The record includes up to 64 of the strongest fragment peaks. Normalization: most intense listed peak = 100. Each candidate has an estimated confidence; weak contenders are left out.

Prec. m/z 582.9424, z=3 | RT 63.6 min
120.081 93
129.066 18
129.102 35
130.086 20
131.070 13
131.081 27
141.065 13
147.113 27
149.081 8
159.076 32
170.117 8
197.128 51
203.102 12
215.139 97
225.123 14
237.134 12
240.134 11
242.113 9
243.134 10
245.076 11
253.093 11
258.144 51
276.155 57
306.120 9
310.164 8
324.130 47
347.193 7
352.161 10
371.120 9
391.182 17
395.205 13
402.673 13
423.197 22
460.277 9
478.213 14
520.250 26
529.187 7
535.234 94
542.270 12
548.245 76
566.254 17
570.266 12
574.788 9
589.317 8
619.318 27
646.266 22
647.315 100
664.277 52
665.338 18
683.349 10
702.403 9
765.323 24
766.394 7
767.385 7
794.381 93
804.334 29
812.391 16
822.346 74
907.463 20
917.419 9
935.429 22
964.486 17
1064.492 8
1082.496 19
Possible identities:
* EIADHVFLGTEGSDEK [99%]
Modifications: none; Chemical formula: C75H115N19O29; Theoretical neutral mass: 1745.8108 Da; Precursor mass error: -3.1 ppm; Intensity explained: 80%; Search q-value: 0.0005; From protein: Uncharacterized protein (AXG93_2550s1300, A0A176VN93); Location: 32-47; Taxon: Marchantia polymorpha; Neutral mass: 1745.805 Da
Assigned peaks: y1 = 147.113; y2 = 276.155; y3 = 391.182; y4 = 478.213; y5 = 535.234; y6 = 664.277; y7 = 765.323; y8 = 822.346; y9 = 935.429; y10 = 1082.496; b2 = 243.134; b5 = 566.254; b7 = 812.391; b10++ = 542.270; y1-H2O = 129.102; y1-NH3 = 130.086; y2-H2O = 258.144; y6-H2O = 646.266; y6-NH3++ = 324.130; y8-H2O = 804.334; y8-H2O++ = 402.673; y9-H2O = 917.419; y10-H2O = 1064.492; b2-H2O = 225.123; b5-H2O = 548.245; b6-H2O = 647.315; b7-H2O = 794.381; b8-H2O = 907.463; b9-H2O = 964.486; a2 = 215.139; internal GT-CO = 131.081; internal GT-H2O = 141.065; internal GT = 159.076; internal HV = 237.134; internal DE = 245.076; internal DH = 253.093; internal DHV = 352.161; internal ADHV = 423.197; imm. F = 120.081

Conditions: The sample was taken from Marchantia polymorpha. Protein cleavage by trypsin. Instrument and fragmentation method: Orbitrap Exploris 480, HCD.